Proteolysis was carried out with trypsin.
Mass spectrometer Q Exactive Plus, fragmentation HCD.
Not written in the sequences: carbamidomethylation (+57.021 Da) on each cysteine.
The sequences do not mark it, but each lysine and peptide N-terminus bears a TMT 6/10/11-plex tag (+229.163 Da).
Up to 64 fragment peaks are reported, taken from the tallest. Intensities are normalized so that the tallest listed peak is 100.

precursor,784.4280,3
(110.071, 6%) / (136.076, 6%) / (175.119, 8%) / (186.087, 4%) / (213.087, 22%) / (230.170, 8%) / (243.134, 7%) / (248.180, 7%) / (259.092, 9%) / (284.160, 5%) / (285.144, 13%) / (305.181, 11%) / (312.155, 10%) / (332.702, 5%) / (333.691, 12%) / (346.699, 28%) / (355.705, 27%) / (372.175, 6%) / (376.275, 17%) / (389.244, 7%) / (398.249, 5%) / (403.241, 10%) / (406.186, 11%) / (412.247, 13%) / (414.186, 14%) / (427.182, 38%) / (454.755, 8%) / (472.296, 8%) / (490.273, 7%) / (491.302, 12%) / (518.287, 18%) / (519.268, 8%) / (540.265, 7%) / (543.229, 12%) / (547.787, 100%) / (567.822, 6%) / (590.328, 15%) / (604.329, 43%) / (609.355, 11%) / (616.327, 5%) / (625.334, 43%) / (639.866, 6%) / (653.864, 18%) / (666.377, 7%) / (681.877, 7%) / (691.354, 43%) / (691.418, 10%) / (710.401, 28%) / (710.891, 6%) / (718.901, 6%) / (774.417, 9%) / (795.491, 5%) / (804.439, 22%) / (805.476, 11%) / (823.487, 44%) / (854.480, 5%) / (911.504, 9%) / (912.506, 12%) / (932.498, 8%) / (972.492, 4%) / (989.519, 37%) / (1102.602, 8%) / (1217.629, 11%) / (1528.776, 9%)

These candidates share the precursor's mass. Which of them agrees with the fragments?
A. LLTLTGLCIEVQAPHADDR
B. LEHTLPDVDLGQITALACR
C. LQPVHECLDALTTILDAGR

B (LEHTLPDVDLGQITALACR). Count the b and y ions that match: 1 for A, 22 for B and 1 for C.

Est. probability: 99%
Annotated peaks:
b5	823.49
b9(2+)	625.33
y6	691.35
int. PDVD	427.18
y9	989.52
b4-H2O(2+)	346.70
b4	710.40
b4(2+)	355.71
int. PD	213.09
y7	804.44
b7(2+)	518.29
b5(2+)	412.25
b3	609.36
y11	1217.63
b3(2+)	305.18
y3	406.19
b5-H2O	805.48
b5-H2O(2+)	403.24
int. PDV	312.16
b12(2+)	774.42
y14	1528.78
cleaved tag	230.17
y10	1102.60
y8	932.50
y4	519.27
b2	472.30
y1	175.12
int. PDVDL	540.27
b10(2+)	681.88
b8(2+)	567.82
Imm-H	110.07
b9-H2O(2+)	616.33
a5	795.49
int. GQ	186.09
y9-NH3	972.49